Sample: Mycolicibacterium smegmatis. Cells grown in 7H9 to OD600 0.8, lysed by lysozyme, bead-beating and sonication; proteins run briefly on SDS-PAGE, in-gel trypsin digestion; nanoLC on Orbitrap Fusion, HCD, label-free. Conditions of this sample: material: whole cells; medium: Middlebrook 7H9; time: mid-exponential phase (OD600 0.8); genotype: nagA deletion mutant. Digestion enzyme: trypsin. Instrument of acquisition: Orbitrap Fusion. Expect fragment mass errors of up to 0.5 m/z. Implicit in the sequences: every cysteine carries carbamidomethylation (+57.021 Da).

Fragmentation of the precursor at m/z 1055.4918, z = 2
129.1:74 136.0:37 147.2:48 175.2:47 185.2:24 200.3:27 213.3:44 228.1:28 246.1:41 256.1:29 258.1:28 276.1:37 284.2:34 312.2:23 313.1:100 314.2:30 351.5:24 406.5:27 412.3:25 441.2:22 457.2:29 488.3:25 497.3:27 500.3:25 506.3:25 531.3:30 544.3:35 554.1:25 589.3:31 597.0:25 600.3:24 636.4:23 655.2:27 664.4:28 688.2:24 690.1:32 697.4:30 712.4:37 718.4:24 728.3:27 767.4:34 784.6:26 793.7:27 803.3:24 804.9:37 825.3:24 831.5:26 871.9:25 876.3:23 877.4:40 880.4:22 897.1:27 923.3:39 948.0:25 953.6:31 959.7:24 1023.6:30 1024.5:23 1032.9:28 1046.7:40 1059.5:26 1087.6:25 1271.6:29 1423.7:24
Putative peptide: LAQVLYHDWEAETYDEK
Confidence: 0.99
Molecular formula: C96H136N22O32
Precursor mass error: -0.0 ppm
Cleavages seen: 10 of 16
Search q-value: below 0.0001
Protein's organism: Mycolicibacterium smegmatis
Stretches of unproven order: L1-A2, D8-E12, Y14-D15
Annotation: 147.2 (y1 +K), 276.1 (y2 +E), 554.1 (y4 +YD), 655.2 (y5 +T), 793.7 (y12++), 185.2 (b2 +LA), 313.1 (b3 +Q), 412.3 (b4 +V), 688.2 (b6 +LY), 825.3 (b7 +H), 728.3 (b12++), 129.1 (y1-H2O), 258.1 (y2-H2O), 497.3 (a5), 1046.7 (precursor-H2O++), 136.0 (imm(Y))